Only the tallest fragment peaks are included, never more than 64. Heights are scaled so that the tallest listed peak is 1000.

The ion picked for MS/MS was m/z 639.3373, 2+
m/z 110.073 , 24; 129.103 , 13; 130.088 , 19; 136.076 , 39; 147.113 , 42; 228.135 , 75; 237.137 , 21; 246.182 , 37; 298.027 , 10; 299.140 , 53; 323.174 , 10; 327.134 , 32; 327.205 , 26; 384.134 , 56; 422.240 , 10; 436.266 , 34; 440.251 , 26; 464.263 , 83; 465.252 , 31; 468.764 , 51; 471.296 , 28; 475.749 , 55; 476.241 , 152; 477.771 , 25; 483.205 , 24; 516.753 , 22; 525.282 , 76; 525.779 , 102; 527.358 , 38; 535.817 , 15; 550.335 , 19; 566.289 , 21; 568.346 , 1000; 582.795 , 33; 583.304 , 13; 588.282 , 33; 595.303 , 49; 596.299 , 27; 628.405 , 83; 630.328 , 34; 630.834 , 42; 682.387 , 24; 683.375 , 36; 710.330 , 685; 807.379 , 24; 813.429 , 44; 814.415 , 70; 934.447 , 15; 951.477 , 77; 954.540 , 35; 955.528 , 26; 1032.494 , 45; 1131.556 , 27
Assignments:
- y5, 568.346
- b6, 710.330
- y8²⁺, 476.241
- y9²⁺, 525.779
- b4, 464.263
- y8, 951.477
- b2, 228.135
- y7, 814.415
- HMN(+0.98) internal, 384.134
- b5, 595.303
- b9, 1032.494
- y1, 147.113
- prec-NH3²⁺, 630.834
- y2, 246.182
- y6, 683.375
- prec-H2O²⁺, 630.328
- a4, 436.266
- y10²⁺, 582.795
- y4, 471.296
- b10, 1131.556
- b3, 327.205
- imm(H), 110.073
- VHMN(+0.98) internal, 483.205
- b7, 807.379
- b9²⁺, 516.753
- VH internal, 237.137
- b10²⁺, 566.289
- y1-NH3, 130.088
- y8-NH3, 934.447
- y1-H2O, 129.103
- PPQ internal, 323.174
- PPQV internal, 422.240
Rank 1: LNVHMN(+0.98)PPQVK
Confidence in the match: firm
Close rivals: -
Modified residues: deamidation on N6; Calculated mass: 1276.6598 Da; Error: +0.2 ppm; Backbone bonds with an ion: 9 of 10; Order not fixed by the main ion series: P8-Q9

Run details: Organism of origin: Homo sapiens. Cleavage enzyme: trypsin. Fragment ions were generated by HCD.